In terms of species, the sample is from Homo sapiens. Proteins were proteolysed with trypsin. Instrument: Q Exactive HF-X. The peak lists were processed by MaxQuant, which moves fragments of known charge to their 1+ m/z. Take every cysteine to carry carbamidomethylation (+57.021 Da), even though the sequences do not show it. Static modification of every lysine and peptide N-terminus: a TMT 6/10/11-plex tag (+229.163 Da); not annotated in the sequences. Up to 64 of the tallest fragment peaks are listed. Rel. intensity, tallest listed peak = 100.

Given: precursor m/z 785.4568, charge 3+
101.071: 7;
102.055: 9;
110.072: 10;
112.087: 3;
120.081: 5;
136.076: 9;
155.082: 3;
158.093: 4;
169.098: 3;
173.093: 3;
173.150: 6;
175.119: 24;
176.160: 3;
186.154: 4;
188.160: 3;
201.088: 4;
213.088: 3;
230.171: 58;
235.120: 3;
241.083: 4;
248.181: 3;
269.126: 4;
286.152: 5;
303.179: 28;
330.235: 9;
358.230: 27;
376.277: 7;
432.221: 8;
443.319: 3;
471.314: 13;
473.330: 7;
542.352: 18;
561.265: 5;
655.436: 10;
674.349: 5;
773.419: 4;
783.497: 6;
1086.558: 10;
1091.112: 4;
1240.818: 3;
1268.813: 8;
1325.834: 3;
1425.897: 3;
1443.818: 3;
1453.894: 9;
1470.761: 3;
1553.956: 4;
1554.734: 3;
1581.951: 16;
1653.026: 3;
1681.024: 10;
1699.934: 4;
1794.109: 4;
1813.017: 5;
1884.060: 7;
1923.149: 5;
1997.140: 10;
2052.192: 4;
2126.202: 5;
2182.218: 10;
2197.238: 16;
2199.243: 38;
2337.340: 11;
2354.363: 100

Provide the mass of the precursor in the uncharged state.
(m/z − 1.00728) × 3 = 2353.349 Da.

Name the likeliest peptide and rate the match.
QLALQQKGQQVIEEQR
Chance of being right: 99%

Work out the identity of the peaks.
{"imm. Q": 101.071, "imm. E": 102.055, "imm. R-17": 112.087, "y1-17": 158.093, "y1": 175.119, "cleaved tag": 230.171, "y2-17": 286.152, "y2": 303.179, "a1": 330.235, "b1": 358.230, "y3": 432.221, "a2": 443.319, "b2": 471.314, "b3": 542.352, "y4": 561.265, "b4": 655.436, "y5": 674.349, "y6": 773.419, "b5": 783.497, "y9": 1086.558, "a7": 1240.818, "b7": 1268.813, "b8": 1325.834, "a9": 1425.897, "y10": 1443.818, "b9": 1453.894, "a10": 1553.956, "b10": 1581.951, "a11": 1653.026, "b11": 1681.024, "y12": 1699.934, "b12": 1794.109, "y13": 1813.017, "y14": 1884.060, "b13": 1923.149, "y15": 1997.140, "b14": 2052.192, "prec": 2354.363}

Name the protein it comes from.
Pleckstrin homology-like domain family B member 1 (PHLDB1, Q86UU1), residues 1034 to 1049.

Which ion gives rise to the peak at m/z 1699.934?
Ion y12 is the peak at m/z 1699.934: the last 12 residues (QQKGQQVIEEQR), charge 1+.

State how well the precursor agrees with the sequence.
The error is +0.1 ppm, given a calculated m/z of 785.4567.